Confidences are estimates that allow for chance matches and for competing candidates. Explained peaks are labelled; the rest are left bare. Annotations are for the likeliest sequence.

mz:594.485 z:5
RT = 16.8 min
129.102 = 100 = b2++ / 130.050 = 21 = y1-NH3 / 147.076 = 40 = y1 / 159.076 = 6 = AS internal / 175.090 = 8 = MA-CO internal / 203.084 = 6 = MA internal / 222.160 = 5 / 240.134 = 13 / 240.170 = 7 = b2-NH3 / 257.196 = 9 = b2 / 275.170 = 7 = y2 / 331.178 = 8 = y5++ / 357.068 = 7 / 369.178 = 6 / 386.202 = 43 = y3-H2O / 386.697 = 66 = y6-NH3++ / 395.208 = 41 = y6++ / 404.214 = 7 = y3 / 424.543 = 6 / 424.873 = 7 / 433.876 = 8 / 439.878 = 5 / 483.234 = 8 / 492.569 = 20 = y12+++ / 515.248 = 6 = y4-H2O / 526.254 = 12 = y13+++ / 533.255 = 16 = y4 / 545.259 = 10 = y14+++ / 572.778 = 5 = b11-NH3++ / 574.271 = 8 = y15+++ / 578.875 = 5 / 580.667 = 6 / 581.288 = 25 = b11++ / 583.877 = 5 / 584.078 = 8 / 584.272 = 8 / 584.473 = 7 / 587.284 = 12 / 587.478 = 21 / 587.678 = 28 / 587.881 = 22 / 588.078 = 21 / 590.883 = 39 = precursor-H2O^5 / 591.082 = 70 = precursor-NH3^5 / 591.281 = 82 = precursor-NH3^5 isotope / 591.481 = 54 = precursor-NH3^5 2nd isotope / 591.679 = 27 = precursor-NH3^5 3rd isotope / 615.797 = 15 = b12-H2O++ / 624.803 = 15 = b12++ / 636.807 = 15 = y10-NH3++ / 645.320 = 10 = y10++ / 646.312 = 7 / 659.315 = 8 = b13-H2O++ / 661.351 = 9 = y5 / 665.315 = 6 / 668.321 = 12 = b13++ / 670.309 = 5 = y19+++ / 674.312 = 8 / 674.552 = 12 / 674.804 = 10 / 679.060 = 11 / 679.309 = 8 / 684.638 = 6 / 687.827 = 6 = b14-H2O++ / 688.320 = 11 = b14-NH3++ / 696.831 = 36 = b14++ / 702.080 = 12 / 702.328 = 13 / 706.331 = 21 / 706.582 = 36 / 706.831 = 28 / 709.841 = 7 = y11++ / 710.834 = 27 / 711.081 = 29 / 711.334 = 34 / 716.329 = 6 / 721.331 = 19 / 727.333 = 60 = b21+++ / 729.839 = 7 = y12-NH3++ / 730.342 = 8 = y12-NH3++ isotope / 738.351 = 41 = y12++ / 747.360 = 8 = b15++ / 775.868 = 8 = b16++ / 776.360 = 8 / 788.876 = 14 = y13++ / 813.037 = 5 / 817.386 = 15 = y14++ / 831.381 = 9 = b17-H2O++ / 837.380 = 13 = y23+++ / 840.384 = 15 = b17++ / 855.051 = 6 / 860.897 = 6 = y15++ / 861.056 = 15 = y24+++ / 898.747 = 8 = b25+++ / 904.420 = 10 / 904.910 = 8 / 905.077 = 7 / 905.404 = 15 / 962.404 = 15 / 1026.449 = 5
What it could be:
1) KKMASEREGSGSSGTGEQKEDQKEEKQ [0.99]
Elemental formula: C117H198N38O50S; Calculated monoisotopic mass: 2967.3840 Da; Bond coverage: 17 of 26; Observed mass: 2967.389 Da; Order taken from the database: S5-E8, G9-G11, Q18-D21

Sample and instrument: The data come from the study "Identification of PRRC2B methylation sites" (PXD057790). The sample was obtained from Homo sapiens. The sample: strain: HEK 293T; extract: chymotrypsin digest. Cleavage enzyme: chymotrypsin. Note that the data were acquired on Q Exactive with HCD fragmentation.